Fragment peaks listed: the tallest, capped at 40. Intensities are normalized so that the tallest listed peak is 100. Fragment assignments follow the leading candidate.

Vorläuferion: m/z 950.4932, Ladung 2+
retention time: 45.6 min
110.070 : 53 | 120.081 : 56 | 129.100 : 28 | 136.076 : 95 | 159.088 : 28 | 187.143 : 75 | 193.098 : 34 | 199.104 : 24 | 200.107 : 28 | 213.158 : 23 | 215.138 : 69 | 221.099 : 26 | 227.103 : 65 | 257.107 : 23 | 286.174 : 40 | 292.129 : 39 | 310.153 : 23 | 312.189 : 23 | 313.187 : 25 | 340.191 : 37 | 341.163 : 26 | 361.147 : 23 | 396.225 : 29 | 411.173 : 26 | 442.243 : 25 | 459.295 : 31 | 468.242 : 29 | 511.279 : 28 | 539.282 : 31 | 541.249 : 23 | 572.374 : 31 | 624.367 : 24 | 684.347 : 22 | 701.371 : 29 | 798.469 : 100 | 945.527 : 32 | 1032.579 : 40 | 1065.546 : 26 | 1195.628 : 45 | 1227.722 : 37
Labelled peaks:
- y5+, 459.30
- y6+ +L, 572.37
- y8+ +PE, 798.47
- y9+ +F, 945.53
- y10+ +S, 1032.58
- y11+ +Y, 1195.63
- b2+ +TL, 215.14
- b3+ +A, 286.17
- y1-H2O+, 129.10
- b5-H2O+, 396.23
- a2+, 187.14
- int PE, 227.10
- int YQ, 292.13
- int LAAG, 313.19
- int PELGA, 468.24
- int PELGAA, 539.28
- immonium F, 120.08
- immonium Y, 136.08
Best candidate: TLAAGYQYSFPELGAALK (prob. 0.90)
Modified residues: none; Bond coverage: 8 of 17; Protein: Short chain dehydrogenase/reductase family 39U member 1 (SDR39U1, G1U2N9); Position in protein: 273-290; Precursor neutral mass: 1898.972 Da

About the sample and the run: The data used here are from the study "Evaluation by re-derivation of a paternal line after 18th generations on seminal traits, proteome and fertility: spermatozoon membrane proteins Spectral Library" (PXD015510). Sample: Oryctolagus cuniculus cuniculus. The sample: strain: paternal line R; material: spermatozoa. Protein digestion was performed with trypsin. MS used: TripleTOF 5600.